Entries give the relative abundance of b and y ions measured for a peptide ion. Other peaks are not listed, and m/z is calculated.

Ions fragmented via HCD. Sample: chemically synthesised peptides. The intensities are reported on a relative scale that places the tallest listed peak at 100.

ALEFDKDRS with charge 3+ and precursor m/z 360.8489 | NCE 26
185.128 : 17 b2
253.140 : 13 y4^2+
262.151 : 15 y2
310.654 : 19 y5^2+
377.178 : 34 y3
384.188 : 72 y6^2+
448.709 : 85 y7^2+
488.248 : 4 b8^2+
505.251 : 100 y8^2+
620.300 : 68 y5
767.368 : 57 y6
896.411 : 11 y7

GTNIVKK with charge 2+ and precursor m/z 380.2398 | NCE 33
147.113 : 62 y1
159.076 : 42 b2
273.119 : 27 b3
275.208 : 100 y2
301.205 : 11 y5^2+
351.729 : 16 y6^2+
374.276 : 76 y3
386.203 : 10 b4
487.360 : 51 y4
601.403 : 74 y5
613.367 : 4 b6
702.451 : 2 y6

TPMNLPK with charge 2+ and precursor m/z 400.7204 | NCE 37
147.113 : 20 y1
199.108 : 4 b2
244.166 : 100 y2
350.197 : 18 y6^2+
357.250 : 11 y3
444.191 : 5 b4
471.293 : 11 y4
602.333 : 31 y5
699.386 : 6 y6

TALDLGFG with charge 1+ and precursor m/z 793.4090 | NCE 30
173.092 : 100 b2
223.108 : 15 y2
280.129 : 9 y3
286.176 : 15 b3
393.213 : 10 y4
401.203 : 50 b4
514.287 : 11 b5
571.309 : 10 b6
621.324 : 8 y6

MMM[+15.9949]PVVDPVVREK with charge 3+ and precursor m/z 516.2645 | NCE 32
147.113 : 22 y1
263.088 : 23 b2
276.155 : 1 y2
364.227 : 79 y6^2+
410.124 : 28 b3
421.740 : 8 y7^2+
432.257 : 8 y3
471.274 : 5 y8^2+
507.176 : 1 b4
520.809 : 5 y9^2+
531.325 : 39 y4
569.335 : 64 y10^2+
606.245 : 13 b5
630.393 : 18 y5
642.853 : 22 y11^2+
705.313 : 3 b6
708.373 : 3 y12^2+
727.446 : 100 y6
820.340 : 4 b7
842.473 : 29 y7
941.541 : 28 y8
1040.610 : 6 y9
1137.663 : 8 y10

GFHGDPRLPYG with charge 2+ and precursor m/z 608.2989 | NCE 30
239.103 : 1 y2
336.155 : 6 y3
342.156 : 18 b3
399.178 : 3 b4
440.725 : 1 b8^2+
489.251 : 2 b9^2+
506.254 : 62 y9^2+
514.204 : 31 b5
570.783 : 3 b10^2+
579.788 : 3 y10^2+
702.393 : 100 y6
817.420 : 2 y7
874.442 : 16 y8
880.442 : 2 b8
1011.501 : 3 y9

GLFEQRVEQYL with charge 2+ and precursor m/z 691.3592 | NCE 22
132.102 : 8 y1
171.113 : 6 b2
295.165 : 66 y2
318.181 : 9 b3
423.224 : 16 y3
447.224 : 8 b4
480.251 : 3 b8^2+
544.280 : 52 b9^2+
552.266 : 8 y4
575.282 : 3 b5
606.306 : 19 y9^2+
625.812 : 81 b10^2+
651.335 : 3 y5
662.848 : 5 y10^2+
731.383 : 8 b6
807.436 : 9 y6
830.452 : 25 b7
935.495 : 17 y7
959.495 : 47 b8
1064.537 : 20 y8
1087.553 : 100 b9
1211.605 : 14 y9
1250.616 : 9 b10

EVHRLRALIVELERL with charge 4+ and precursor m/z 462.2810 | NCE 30
132.102 : 4 y1
229.118 : 3 b2
265.668 : 3 y4^2+
288.203 : 10 y2
325.866 : 2 b8^3+
417.246 : 36 y3
431.754 : 3 b7^2+
488.296 : 40 b8^2+
530.330 : 49 y4
540.002 : 2 y13^3+
544.838 : 100 b9^2+
594.372 : 40 b10^2+
658.893 : 31 b11^2+
659.372 : 54 y5
758.441 : 4 y6

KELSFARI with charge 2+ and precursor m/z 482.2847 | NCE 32
132.102 : 2 y1
258.145 : 11 b2
288.203 : 2 y2
359.240 : 7 y3
371.229 : 10 b3
416.737 : 6 b7^2+
458.261 : 1 b4
506.309 : 13 y4
593.341 : 63 y5
605.329 : 1 b5
706.425 : 100 y6
835.467 : 82 y7

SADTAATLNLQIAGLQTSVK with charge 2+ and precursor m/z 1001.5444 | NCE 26
147.113 : 9 y1
159.076 : 4 b2
246.181 : 5 y2
274.103 : 10 b3
333.213 : 15 y3
375.151 : 14 b4
434.261 : 26 y4
446.188 : 30 b5
517.225 : 29 b6
562.320 : 30 y5
618.273 : 24 b7
675.404 : 11 y6
731.357 : 16 b8
732.425 : 78 y7
778.954 : 2 y15^2+
803.462 : 88 y8
814.473 : 1 y16^2+
845.400 : 13 b9
864.996 : 1 y17^2+
916.546 : 59 y9
958.484 : 27 b10
1044.605 : 68 y10
1086.543 : 9 b11
1157.689 : 42 y11
1199.627 : 11 b12
1270.664 : 6 b13
1271.732 : 100 y12
1327.685 : 2 b14
1384.816 : 49 y13
1440.769 : 3 b15
1485.864 : 54 y14
1556.901 : 33 y15
1568.828 : 1 b16
1627.938 : 8 y16
1669.875 : 1 b17